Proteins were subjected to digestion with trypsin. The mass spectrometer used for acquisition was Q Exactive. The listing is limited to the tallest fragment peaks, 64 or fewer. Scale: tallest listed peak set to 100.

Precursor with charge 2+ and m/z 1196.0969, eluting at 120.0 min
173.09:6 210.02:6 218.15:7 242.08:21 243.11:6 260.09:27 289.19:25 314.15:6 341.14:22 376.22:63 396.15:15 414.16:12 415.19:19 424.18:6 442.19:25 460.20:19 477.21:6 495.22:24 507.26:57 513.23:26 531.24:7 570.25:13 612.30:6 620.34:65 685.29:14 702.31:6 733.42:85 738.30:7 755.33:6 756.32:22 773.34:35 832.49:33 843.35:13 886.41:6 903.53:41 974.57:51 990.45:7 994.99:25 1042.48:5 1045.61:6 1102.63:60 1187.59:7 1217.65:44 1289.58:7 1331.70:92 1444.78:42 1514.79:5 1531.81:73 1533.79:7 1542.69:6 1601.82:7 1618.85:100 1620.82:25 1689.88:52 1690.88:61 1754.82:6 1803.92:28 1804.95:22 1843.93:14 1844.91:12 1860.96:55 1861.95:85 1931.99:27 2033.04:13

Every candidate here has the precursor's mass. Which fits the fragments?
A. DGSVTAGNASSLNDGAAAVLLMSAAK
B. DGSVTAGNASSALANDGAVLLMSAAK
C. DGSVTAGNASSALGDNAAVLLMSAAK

Answer: A

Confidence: very strong, 99%
Assigned peaks: 1618.85 y17, 1331.70 y14, 733.42 y7, 1861.95 y20 iso1, 1531.81 y16, 620.34 y6, 376.22 y4, 1690.88 y18 iso1, 1102.63 y12, 507.26 y5, 1860.96 y20, 1689.88 y18, 974.57 y10, 1217.65 y13, 1444.78 y15, 903.53 y9, 773.34 b9, 832.49 y8, 1803.92 y19, 260.09 b3, 1931.99 y21, 513.23 b6-18, 442.19 b5-18, 289.19 y3, 341.14 b4-18, 756.32 b9-17, 242.08 b3-18, 460.20 b5, 1843.93 y20-17, 570.25 b7-18, 2033.04 y22, 843.35 b10-17, 1601.82 y17-17, 218.15 y2, 531.24 b6, 1187.59 prec-17^2+, 755.33 b9-18, 314.15 int AGNA, 1754.82 b20-17, 1045.61 y11, 702.31 b8, 243.11 int AGN, 173.09 int TA, 1514.79 y16-17, 1042.48 b12-18